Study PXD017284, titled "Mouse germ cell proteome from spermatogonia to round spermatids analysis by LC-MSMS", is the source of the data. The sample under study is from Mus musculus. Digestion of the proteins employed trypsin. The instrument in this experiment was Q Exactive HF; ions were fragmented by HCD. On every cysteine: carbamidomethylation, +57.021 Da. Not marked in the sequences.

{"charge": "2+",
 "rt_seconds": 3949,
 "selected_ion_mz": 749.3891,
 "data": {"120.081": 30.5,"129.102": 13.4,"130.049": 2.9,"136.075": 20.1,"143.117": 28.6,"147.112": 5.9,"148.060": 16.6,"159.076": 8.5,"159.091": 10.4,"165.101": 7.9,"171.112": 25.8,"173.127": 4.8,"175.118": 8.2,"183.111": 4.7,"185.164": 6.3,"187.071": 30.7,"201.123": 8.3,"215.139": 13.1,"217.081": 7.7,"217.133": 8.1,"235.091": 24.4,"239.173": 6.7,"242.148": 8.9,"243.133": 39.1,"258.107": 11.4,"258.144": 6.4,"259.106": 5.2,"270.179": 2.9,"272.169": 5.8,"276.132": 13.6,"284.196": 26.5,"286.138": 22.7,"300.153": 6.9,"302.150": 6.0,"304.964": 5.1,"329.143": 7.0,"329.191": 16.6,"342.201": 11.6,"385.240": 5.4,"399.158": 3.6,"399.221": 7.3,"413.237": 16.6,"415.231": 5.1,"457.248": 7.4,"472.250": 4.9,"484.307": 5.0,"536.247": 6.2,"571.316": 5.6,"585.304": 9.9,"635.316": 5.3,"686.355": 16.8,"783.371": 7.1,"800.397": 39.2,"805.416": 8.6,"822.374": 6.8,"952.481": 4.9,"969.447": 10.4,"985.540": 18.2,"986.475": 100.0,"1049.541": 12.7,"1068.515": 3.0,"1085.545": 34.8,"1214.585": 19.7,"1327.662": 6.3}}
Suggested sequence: GILEVWNTQQGPR
Match probability: 0.99
Other possibilities: none found
Formula: C66H104N20O20 | Calculated mass: 1496.7736 Da | Precursor error: -6.6 ppm | Share of listed intensity explained: 54% | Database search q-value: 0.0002 | Species: Mus musculus | Stretches of unproven order: G1-I2
Matched peaks:
  143.117 a2
  159.091 imm(W)
  171.112 b2
  175.118 y1
  215.139 int(LE-CO)
  243.133 int(LE)
  272.169 y2
  284.196 b3
  329.191 y3
  342.201 int(LEV)
  385.240 a4
  413.237 b4
  457.248 y4
  585.304 y5
  686.355 y6
  783.371 y7-NH3
  800.397 y7
  969.447 y8-NH3
  986.475 y8
  1068.515 y9-NH3
  1085.545 y9
  1214.585 y10
  1327.662 y11
Probably mixed in: GEVYPFGIVGM[+15.9949]ANK/2 at m/z 749.37, with y1 147.112, b2 187.071, b3 286.138, y5 536.247, y6 635.316, y8 805.416, y9 952.481, y10 1049.541